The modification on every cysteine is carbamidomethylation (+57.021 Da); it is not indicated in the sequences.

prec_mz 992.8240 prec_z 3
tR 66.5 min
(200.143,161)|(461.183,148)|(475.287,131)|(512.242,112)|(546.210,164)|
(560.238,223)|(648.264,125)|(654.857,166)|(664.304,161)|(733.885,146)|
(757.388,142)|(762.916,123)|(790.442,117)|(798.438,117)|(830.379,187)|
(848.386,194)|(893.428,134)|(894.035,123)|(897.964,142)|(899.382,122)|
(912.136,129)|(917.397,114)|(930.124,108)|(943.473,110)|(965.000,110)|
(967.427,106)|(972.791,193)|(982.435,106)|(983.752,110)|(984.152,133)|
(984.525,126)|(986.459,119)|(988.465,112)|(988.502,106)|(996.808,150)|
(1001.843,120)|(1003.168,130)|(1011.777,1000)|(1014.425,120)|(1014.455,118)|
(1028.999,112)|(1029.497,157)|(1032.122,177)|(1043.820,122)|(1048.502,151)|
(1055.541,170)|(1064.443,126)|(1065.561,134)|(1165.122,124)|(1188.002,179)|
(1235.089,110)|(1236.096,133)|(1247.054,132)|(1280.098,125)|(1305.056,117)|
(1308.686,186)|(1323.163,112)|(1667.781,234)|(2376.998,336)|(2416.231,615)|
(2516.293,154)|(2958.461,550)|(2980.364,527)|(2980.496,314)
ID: MN[+0.9840]SQVSSLSLYDIAGTPGVAADVSHINTK
ID confidence: 0.60
Other possibilities: MNSQ[+0.9840]VSSLSLYDIAGTPGVAADVSHINTK, probability 0.05
Explained peaks (top candidate): y4 = 475.287; b6 = 648.264; y13++ = 654.857; y15++ = 733.885; y7 = 798.438; b8-H2O = 830.379; b8 = 848.386; b9-H2O = 917.397; y19++ = 965.000; y9 = 984.525; b10 = 1048.502; y10 = 1055.541; y23++ = 1165.122; y13 = 1308.686; y24 = 2416.231

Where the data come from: The biological material was derived from Chlamydomonas reinhardtii. Sample details: material: purified mitochondria; extract: immunoprecipitation eluate. Protease used: trypsin. Acquisition was done on Q Exactive.